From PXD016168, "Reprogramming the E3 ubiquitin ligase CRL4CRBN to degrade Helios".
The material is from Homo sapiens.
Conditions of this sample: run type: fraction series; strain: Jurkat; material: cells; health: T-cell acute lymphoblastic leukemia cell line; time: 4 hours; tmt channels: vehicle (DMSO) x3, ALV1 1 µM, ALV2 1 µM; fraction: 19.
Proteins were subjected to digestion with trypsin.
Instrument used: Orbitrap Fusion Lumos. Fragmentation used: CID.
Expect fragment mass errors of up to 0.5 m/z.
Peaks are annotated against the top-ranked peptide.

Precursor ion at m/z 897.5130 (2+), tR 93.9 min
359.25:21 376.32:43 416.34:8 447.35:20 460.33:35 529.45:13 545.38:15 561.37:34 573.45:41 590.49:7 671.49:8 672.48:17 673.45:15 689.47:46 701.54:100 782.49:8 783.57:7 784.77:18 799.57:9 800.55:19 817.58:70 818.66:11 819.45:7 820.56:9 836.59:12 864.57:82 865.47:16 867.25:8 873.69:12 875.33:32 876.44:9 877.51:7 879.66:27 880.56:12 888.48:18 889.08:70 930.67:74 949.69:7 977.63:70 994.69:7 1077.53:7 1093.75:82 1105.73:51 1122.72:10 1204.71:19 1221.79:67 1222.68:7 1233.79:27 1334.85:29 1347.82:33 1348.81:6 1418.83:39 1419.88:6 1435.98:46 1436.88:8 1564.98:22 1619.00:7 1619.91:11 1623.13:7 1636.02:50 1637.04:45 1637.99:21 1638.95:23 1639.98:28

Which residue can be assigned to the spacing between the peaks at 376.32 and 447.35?
The gap amounts to 71.03; the matching residue is alanine (A) at residue mass 71.04.

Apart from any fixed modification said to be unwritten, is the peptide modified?
Yes, it has a TMT 6/10/11-plex tag on the N-terminus and a TMT 6/10/11-plex tag on K11.

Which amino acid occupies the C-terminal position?
K (lysine).

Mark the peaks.
376.32  y1
447.35  y2
561.37  y3
689.47  y4
817.58  y5
930.67  y6
1093.75  y7
1221.79  y8
1334.85  y9
1435.98  y10
359.25  b1
460.33  b2
573.45  b3
701.54  b4
864.57  b5
977.63  b6
1105.73  b7
1233.79  b8
1347.82  b9
1418.83  b10
671.49  y4-H2O
672.48  y4-NH3
799.57  y5-H2O
800.55  y5-NH3
1204.71  y8-NH3
545.38  a3
836.59  a5
949.69  a6
888.48  precursor-H2O^2+
818.66  y5 M+1
865.47  b5 M+1
1222.68  y8 M+1
1348.81  b9 M+1
1419.88  b10 M+1
1436.88  y10 M+1

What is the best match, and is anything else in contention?
[TMT6plex]-ETLQYLQQNAK[TMT6plex] - high

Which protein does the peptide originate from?
Gamma-tubulin complex component 2 (TUBGCP2, Q9BSJ2), residues 93 to 103.

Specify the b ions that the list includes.
b1, b2, b3, b4, b5, b6, b7, b8, b9 and b10.

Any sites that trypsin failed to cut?
Missed sites: 0.

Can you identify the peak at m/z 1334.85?
The ion y9 gives the peak at m/z 1334.85; it corresponds to the last 9 residues (LQYLQQNAK), charge 1+.